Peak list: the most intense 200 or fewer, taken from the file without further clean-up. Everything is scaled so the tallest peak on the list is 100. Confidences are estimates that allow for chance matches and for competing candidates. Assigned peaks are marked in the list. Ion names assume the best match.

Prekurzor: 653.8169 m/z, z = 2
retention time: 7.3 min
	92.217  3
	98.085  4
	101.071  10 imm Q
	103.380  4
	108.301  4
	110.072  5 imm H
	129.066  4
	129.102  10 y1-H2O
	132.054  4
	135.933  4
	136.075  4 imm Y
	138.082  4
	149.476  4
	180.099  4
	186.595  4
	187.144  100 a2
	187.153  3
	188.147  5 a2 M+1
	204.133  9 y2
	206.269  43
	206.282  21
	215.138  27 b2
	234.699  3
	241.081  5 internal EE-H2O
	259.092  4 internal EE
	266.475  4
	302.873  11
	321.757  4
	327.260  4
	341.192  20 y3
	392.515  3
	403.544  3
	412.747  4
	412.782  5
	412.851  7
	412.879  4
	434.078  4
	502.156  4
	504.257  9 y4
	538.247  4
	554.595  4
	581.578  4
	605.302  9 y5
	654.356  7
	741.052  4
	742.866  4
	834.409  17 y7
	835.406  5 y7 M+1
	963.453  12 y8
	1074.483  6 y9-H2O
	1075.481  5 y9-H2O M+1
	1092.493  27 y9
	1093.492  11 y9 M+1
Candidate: TLEETQTYHGK
Reliability: 99%
Competing matches: none in contention
Precursor mass error: -0.6 ppm | From protein: Myomesin-1 (Myom1, Q62234) | Neutral mass: 1305.619 Da

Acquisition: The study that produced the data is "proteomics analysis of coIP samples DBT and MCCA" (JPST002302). The sample under study is from Mus musculus. Experimental condition: treatment: anti-MCCA antibody pull-down. For digestion, trypsin was used. Tandem mass spectra were obtained on Q Exactive by means of HCD fragmentation.